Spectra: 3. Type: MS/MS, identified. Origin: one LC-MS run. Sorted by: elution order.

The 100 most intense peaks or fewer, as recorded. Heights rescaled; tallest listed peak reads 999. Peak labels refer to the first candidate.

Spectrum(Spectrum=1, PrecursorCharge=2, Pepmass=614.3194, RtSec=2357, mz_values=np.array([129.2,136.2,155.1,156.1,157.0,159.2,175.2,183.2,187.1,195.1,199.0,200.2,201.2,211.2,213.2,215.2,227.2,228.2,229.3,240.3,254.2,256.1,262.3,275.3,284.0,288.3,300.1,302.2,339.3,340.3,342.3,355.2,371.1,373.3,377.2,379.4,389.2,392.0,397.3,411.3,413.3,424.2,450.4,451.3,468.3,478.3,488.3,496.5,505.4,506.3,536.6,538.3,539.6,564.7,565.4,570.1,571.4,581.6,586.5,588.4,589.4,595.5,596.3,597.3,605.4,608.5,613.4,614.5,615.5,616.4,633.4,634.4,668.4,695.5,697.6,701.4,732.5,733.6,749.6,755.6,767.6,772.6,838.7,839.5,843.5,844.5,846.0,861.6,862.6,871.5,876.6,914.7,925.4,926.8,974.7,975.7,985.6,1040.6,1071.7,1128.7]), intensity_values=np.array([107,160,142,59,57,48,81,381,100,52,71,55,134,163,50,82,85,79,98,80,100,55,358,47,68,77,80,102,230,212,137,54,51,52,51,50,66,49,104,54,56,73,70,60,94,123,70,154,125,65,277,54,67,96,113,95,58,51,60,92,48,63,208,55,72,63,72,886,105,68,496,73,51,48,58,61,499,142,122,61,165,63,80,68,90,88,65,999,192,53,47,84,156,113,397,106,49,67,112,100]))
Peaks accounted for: y1 175.2; y2 262.3; y3 377.2; y4 505.4; y5 633.4; y6 732.5; y7 861.6; y8 974.7; y9 1071.7; y9 2+ 536.6; y10 1128.7; b3 254.2; b5 496.5; b6 595.5; a2 129.2; y5 13C 634.4; y6 13C 733.6; y7 13C 862.6; y8 13C 975.7
Rank 1: VGPIEVQQDSR
Reliability: high
Formula: C51H86N16O19
Error: -1.0 ppm
Share of listed intensity explained: 36%
Backbone bonds with an ion: 10 of 10
Protein match: Transcription termination/antitermination protein NusA (nusA, Q9RTG7)
Species: Deinococcus radiodurans
Order not shown by the fragments: none

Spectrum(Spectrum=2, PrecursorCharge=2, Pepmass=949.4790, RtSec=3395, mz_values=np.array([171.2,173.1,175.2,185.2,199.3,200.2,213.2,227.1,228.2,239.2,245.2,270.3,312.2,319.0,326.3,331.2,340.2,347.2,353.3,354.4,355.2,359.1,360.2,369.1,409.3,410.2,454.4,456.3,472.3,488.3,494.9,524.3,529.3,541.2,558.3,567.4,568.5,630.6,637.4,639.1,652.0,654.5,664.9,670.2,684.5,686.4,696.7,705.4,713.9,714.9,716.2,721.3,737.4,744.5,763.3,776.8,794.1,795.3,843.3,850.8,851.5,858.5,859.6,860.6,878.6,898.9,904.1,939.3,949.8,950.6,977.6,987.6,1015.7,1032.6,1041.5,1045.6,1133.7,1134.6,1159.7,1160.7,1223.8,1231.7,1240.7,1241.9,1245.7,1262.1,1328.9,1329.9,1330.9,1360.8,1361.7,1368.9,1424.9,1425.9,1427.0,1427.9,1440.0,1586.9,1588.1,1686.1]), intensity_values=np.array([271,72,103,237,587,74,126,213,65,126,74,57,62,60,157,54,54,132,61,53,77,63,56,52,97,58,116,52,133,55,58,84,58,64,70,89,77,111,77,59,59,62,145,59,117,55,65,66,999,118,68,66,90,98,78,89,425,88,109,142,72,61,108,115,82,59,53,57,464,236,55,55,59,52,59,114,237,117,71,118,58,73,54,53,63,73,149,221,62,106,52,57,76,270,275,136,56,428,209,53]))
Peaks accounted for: y3 347.2; y9 1032.6; y10 1133.7; y10 2+ 567.4; y12 1360.8; y14 1586.9; y14 2+ 794.1; y15 2+ 850.8; b2 199.3; b3 312.2; b4 409.3; b6 637.4; y5-NH3 529.3; b9-NH3 977.6; a2 171.2; y10 13C 1134.6; y12 13C 1361.7; y14 13C 1588.1
Rank 1: VVLPEVQTQQDDAQKAE
Reliability: high
Formula: C80H132N22O31
Error: +0.3 ppm
Share of listed intensity explained: 27%
Backbone bonds with an ion: 8 of 16
Protein match: Large ribosomal subunit protein uL15 (rplO, Q9RSK9)
Species: Deinococcus radiodurans
Order not shown by the fragments: Q9-Q14, K15-E17

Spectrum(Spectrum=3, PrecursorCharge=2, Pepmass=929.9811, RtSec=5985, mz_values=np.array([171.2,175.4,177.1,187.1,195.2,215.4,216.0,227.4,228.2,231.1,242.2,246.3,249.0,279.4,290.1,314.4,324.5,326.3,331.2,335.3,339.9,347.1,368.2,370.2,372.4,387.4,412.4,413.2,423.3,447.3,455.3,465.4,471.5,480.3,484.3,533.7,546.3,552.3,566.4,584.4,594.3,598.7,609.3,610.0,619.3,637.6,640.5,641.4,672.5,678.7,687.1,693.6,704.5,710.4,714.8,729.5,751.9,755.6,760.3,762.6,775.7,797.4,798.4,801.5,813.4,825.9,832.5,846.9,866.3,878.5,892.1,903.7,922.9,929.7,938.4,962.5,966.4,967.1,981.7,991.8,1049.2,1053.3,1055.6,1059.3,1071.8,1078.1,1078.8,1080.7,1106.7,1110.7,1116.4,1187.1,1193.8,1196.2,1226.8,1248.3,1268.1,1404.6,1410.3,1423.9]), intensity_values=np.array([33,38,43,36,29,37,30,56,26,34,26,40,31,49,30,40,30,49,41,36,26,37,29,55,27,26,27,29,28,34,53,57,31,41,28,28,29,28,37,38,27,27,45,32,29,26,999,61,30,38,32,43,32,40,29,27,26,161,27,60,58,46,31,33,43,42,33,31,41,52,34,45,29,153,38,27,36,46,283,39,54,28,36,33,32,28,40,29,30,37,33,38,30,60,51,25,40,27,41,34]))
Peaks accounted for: y1 175.4; y2 246.3; y6 640.5; y7 755.6; y9 981.7; y10 1080.7; y11 1193.8; b9 878.5; b5-H2O 370.2; y6 13C 641.4
Rank 1: GSGADYDLVILDPPSLAR
Reliability: fairly high
Formula: C82H131N21O28
Error: +0.2 ppm
Share of listed intensity explained: 34%
Backbone bonds with an ion: 7 of 17
Protein match: Ribosomal RNA large subunit methyltransferase DR_0049 (DR_0049, Q9RYA1)
Species: Deinococcus radiodurans
Order not shown by the fragments: G1-D7, P13-L16

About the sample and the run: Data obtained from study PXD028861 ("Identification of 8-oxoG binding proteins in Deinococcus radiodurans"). Sample source (organism): Deinococcus radiodurans R1 = ATCC 13939 = DSM 20539. Sample details: strain: R1 (ATCC 13939); material: whole-cell lysate; genotype: wild type; treatment: 8-oxoG-modified RNA bait; medium: TGY; time: harvested at OD600 0.8; extract: RNA affinity pull-down eluate. The peptides come from proteins digested with trypsin. Fragment ions were generated by HCD. MS2 resolution: low (0.5 m/z tolerance).